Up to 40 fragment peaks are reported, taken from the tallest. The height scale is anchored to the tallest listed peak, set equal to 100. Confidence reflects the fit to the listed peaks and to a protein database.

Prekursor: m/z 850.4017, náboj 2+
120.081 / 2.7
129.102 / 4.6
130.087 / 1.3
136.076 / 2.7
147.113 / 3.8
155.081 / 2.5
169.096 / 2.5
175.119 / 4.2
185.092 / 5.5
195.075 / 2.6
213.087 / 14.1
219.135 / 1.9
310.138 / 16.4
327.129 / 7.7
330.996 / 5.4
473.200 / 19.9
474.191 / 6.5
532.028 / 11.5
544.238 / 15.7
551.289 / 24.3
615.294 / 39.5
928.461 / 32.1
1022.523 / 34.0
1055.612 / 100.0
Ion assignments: y1 = 147.113 | y5 = 615.294 | y8 = 928.461 | b2 = 213.087 | b3 = 310.138 | b4 = 473.200 | b5 = 544.238 | y1-H2O = 129.102 | y1-NH3 = 130.087 | y5-CH4SO = 551.289 | b2-H2O = 195.075 | a2 = 185.092 | imm Y = 136.076
Peptide candidates:
1. [+27.9949]-SPPYALDALEPHM[+15.9949]SK (90%)
PTMs: formylation on the N-terminus and oxidation on M13
Calculated monoisotopic mass: 1698.7923 Da
Explained intensity: 51%
Bond coverage: 7 of 14
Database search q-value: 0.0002
Observed mass: 1698.789 Da
Residues the ladder does not order: S1-P2, L6-D7, A8-E10, P11-S14

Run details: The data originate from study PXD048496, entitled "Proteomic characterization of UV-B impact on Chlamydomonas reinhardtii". The sample was obtained from Chlamydomonas reinhardtii. Recorded for this sample: material: cells, membrane-enriched pellet; treatment: UV-B; time: 16 h; medium: High Salt Medium. The digesting enzyme was trypsin. The instrument in this experiment was Q Exactive HF.